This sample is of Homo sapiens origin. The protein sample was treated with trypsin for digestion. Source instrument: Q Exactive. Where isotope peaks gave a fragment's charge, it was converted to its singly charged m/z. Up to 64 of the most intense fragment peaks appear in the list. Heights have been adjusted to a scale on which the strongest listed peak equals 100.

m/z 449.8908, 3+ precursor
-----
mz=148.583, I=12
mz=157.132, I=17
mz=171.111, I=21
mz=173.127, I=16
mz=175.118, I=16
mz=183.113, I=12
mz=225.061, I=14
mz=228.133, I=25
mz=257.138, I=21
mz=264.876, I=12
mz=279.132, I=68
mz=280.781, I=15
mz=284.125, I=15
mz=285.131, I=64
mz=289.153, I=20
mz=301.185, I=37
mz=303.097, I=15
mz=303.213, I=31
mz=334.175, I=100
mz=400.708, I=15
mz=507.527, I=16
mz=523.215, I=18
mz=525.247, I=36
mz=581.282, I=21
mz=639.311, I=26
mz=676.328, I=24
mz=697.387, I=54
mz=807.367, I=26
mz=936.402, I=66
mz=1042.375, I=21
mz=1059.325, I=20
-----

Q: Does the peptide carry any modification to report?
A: None.

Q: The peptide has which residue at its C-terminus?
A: Arginine, written R.

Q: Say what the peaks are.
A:
  175.118 y1 +R
  303.213 y2 +K
  676.328 y5 +EED
  807.367 y6 +M
  936.402 y7 +E
  525.247 y8²⁺ +I
  228.133 b2 +IN

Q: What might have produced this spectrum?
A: INAIEMEEDKR
Probability correct: 99%

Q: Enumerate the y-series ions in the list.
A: y1, y2, y5, y6, y7 and y8.

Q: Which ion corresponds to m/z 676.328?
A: m/z 676.328 is labelled y5, which refers to the last 5 residues (EEDKR), charge 1+.

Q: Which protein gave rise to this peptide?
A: RNA-binding protein 25 (RBM25, P49756), residues 264 to 274.